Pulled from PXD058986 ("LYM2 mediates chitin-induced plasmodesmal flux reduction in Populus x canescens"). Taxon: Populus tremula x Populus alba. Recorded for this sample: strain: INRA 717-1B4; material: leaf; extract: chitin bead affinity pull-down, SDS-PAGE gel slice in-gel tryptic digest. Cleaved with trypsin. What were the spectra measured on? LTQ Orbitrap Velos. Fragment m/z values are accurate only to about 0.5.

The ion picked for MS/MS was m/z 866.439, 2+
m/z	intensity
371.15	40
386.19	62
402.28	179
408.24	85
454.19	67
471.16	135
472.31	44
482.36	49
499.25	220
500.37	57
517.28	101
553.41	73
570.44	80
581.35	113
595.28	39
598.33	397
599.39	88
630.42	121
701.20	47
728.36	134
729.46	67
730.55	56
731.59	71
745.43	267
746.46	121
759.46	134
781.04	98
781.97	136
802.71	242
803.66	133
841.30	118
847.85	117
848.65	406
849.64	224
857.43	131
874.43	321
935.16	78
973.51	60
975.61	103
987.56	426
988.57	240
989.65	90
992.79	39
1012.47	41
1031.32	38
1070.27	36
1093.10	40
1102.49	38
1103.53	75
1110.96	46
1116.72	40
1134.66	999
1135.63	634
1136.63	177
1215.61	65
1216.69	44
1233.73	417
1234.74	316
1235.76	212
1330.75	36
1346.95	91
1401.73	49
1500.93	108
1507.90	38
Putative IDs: {"(+57.02)-APC(+57.02)IVFIDEIDAVGR": "85%"}
Matched intensity: 66%
Cleavages seen: 12 of 14
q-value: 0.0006
Observed mass: 1730.863 Da
Marked peaks: {"y10": 1134.66, "y10 13C": 1135.63, "y9": 987.56, "y11": 1233.73, "b5": 598.33, "y8": 874.43, "y11 13C": 1234.74, "b6": 745.43, "y14(2+)": 802.71, "y9 13C": 988.57, "b4": 499.25, "y4": 402.28, "y7": 759.46, "b6-NH3": 728.36, "y6": 630.42, "b6 13C": 746.46, "b5-NH3": 581.35, "b13": 1500.93, "y5": 517.28, "y12": 1346.95, "b5 13C": 599.39, "a5": 570.44, "b6-NH3 13C": 729.46, "b10": 1215.61, "b3": 386.19, "b8": 973.51, "b12": 1401.73, "y10-H2O": 1116.72, "b9": 1102.49, "b11": 1330.75}